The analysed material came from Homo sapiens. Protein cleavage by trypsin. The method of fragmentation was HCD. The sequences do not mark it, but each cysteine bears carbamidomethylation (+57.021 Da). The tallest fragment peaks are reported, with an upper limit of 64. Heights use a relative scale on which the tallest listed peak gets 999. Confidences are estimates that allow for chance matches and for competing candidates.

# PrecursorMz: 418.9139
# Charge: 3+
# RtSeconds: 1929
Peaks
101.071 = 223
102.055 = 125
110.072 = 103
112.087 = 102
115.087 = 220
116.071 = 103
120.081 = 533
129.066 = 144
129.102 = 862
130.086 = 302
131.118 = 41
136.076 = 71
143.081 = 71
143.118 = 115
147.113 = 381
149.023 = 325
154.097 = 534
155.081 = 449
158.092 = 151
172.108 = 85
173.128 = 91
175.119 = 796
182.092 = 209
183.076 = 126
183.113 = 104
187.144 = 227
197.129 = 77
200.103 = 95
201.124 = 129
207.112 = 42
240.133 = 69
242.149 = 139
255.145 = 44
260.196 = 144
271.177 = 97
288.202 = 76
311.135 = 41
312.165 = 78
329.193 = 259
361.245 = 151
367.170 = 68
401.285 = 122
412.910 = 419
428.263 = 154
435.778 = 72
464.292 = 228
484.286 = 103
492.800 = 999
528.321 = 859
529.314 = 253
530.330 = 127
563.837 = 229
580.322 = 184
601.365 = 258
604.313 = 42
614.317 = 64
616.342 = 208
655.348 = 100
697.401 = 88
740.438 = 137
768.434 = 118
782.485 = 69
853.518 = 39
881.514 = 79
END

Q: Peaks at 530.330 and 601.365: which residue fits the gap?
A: The gap amounts to 71.035; the matching residue is alanine (A) at residue mass 71.037.

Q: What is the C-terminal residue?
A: That is arginine (R).

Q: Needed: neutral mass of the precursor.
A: By the relation M = (m/z − 1.00728) × 3, M is 1253.720 Da.

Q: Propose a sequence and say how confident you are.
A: QAAGGLRAELLR 99%

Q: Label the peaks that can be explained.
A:
* 175.119 = y1
* 288.202 = y2
* 401.285 = y3
* 530.330 = y4
* 601.365 = y5
* 435.778 = y7²⁺
* 464.292 = y8²⁺
* 492.800 = y9²⁺
* 528.321 = y10²⁺
* 563.837 = y11²⁺
* 200.103 = b2
* 158.092 = y1-NH3
* 271.177 = y2-NH3
* 740.438 = y6-NH3
* 853.518 = y7-NH3
* 484.286 = y9-NH3²⁺
* 182.092 = b2-H2O
* 183.076 = b2-NH3
* 311.135 = b4-NH3
* 367.170 = b5-H2O
* 101.071 = a1
* 172.108 = a2
* 412.910 = prec-H2O³⁺
* 115.087 = internal-AA-CO
* 129.066 = internal-AG
* 143.081 = internal-AA
* 102.055 = Imm-E
* 112.087 = Imm-R-NH3

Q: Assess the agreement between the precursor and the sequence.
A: Using the theoretical m/z of 418.9141, one obtains an error of -0.4 ppm.